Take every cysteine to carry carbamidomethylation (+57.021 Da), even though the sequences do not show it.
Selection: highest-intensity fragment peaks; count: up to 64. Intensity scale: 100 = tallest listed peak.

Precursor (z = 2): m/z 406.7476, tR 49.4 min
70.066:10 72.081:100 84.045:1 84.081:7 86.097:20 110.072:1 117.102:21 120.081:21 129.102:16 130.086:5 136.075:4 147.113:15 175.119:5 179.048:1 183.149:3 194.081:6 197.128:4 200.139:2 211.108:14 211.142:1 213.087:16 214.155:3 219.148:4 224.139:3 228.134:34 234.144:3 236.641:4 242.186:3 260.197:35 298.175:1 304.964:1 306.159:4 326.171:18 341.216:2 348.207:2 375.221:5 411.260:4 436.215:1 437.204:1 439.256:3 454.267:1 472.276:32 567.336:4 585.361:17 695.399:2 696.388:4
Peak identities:
70.07  imm(P)
72.08  imm(V)
84.05  imm(Q-NH3)
84.08  imm(K-NH3)
86.10  imm(L/I)
129.10  y1-H2O
130.09  y1-NH3
147.11  y1
183.15  int LP-CO
200.14  a2
211.11  b2-NH3
211.14  int LP
213.09  int PD
228.13  b2
236.64  y4++
242.19  y2-H2O
260.20  y2
326.17  int LPD
341.22  b3
348.21  y6-H2O++
375.22  y3
439.26  int LPDL
454.27  y4-H2O
472.28  y4
585.36  y5
696.39  y6-NH3
Shortlist: {"VQLPDLK": "99%"}
Calculated monoisotopic mass: 811.4804 Da | Share of listed intensity explained: 80% | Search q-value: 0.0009 | From protein: Kindlin-2 N-terminal domain-containing protein (DPMN_096116, A0A9D4LAJ9) | Location: 97-103 | Species: Dreissena polymorpha | Stretches of unproven order: V1-Q2

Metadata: The sample was sourced from Dreissena polymorpha. Digestion: trypsin. Which instrument? Q Exactive.